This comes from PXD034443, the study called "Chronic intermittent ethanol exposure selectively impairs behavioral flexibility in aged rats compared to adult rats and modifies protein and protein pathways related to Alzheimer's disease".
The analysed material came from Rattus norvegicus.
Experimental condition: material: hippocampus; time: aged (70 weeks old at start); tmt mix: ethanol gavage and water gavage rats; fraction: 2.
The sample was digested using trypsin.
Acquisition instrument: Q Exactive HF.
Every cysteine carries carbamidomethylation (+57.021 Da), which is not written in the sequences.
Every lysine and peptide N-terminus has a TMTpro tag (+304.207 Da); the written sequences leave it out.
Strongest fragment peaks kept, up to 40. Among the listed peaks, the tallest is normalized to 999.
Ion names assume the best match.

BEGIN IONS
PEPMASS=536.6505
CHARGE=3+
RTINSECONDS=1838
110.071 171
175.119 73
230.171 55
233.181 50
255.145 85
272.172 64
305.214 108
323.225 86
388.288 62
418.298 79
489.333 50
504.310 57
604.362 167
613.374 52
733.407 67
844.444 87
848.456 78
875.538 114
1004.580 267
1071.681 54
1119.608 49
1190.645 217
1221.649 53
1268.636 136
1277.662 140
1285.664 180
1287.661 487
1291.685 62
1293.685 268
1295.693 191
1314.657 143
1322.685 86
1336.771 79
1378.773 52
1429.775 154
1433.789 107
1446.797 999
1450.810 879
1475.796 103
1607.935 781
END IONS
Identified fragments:
y1 +R 175.119
y2 +P 272.172
y5 +NGK 875.538
y6 +E 1004.580
y7 +D 1119.608
y8 +A 1190.645
b1 +I 418.298
b2 +A 489.333
b3 +D 604.362
b4 +E 733.407
b7 +NGK 1336.771
y2-NH3 255.145
p 1607.935
tag ion 305.214
Candidates:
* IADENGKPR: confident, 99%
PTMs: only the fixed ones | Calculated monoisotopic mass: 1606.9288 Da | Explained intensity: 31% | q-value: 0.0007 | Protein: Dystroglycan 1 (Dag1, F1M8K0) | Protein positions: 679-687 | Taxon: Rattus norvegicus | Observed mass: 1606.930 Da | Order not fixed by the main ion series: N5-K7